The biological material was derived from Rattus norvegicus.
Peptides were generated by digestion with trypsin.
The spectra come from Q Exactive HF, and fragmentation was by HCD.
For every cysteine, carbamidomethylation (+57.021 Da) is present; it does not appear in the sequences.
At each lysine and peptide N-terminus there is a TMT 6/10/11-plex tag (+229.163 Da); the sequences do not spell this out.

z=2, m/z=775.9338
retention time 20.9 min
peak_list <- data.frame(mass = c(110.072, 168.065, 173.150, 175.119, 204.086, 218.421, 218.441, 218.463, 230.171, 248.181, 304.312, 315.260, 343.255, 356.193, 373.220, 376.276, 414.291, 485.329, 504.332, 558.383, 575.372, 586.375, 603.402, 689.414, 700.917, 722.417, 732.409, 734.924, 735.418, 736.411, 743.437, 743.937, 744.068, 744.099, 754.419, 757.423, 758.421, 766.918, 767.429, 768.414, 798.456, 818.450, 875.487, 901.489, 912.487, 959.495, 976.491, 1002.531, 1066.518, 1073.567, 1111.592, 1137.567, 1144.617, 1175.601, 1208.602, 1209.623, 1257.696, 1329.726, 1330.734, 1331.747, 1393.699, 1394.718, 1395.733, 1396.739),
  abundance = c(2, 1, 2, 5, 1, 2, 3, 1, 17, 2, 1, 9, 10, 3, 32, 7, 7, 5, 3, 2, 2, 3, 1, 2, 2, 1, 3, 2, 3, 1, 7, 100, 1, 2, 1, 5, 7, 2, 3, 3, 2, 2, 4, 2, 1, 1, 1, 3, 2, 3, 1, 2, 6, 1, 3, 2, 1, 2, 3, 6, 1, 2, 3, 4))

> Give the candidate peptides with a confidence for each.
IAATM(ox)ENAQK
Reliability: 0.99

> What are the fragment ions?
- y1, 376.276
- y2, 504.332
- y3, 575.372
- y4, 689.414
- y5, 818.450
- y8, 1137.567
- y9, 1208.602
- b1, 343.255
- b2, 414.291
- b3, 485.329
- b4, 586.375
- b7, 976.491
- b9, 1175.601
- y6-CH4SO, 901.489
- y9-CH4SO, 1144.617
- b6-CH4SO, 798.456
- b9-CH4SO, 1111.592
- a1, 315.260
- a4, 558.383
- p-CH4SO^2, 743.937
- p-H2O^2, 766.918
- p-NH3^2, 767.429
- cleaved tag, 230.171

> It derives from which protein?
Maltose/maltodextrin-binding periplasmic protein (malE, P0AEX9, Escherichia coli), residues 343 to 352.

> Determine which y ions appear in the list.
y1, y2, y3, y4, y5, y8 and y9.

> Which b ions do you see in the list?
b1, b2, b3, b4, b7 and b9.

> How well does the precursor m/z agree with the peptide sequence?
Calculated m/z 775.9343 implies an error of -0.6 ppm.